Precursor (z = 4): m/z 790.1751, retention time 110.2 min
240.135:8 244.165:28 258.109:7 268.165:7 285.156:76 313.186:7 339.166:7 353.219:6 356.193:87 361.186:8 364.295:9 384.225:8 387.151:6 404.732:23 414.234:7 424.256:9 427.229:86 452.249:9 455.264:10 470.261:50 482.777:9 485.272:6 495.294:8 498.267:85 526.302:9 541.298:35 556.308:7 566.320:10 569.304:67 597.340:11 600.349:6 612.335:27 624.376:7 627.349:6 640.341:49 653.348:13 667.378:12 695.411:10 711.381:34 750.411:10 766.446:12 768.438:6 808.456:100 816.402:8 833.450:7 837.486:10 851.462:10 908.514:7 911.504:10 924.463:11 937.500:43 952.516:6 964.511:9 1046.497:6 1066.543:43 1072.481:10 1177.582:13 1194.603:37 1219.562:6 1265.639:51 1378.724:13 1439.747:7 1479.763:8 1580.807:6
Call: [Carbamyl]-AVAAAAAAAVTPAAIAAATTTLAQEEPVAAPEPK
Probability: 0.99
Other candidates: none in contention
Mods: carbamylation on the N-terminus; Formula: C138H229N37O47; Monoisotopic mass: 3156.6667 Da; Matched intensity: 79%; Protein: Serine/arginine repetitive matrix protein 1 (SRRM1, Q8IYB3); Residues: 836-869; Order not fixed by the main ion series: A1-A3, V10-T19, P27-V28, P31-E32, P33-K34
Fragment assignments: y2 (244.17), y4 (470.26), y5 (541.30), y6 (612.34), y8 (808.46), y8++ (404.73), y9 (937.50), y10 (1066.54), y11 (1194.60), y12 (1265.64), y13 (1378.72), y14 (1479.76), y15 (1580.81), b3 (285.16), b4 (356.19), b5 (427.23), b6 (498.27), b7 (569.30), b8 (640.34), b9 (711.38), y4-H2O (452.25), y11-NH3 (1177.58), internal PAA (240.14), internal QE (258.11), internal PVA (268.17), internal LAQ (313.19), internal PAAI (353.22), internal QEE (387.15), internal TLAQ (414.23), internal PAAIA (424.26), internal PAAIAA (495.29)

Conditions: The specimen is from Homo sapiens. Digested with trypsin. Fragmentation used: HCD.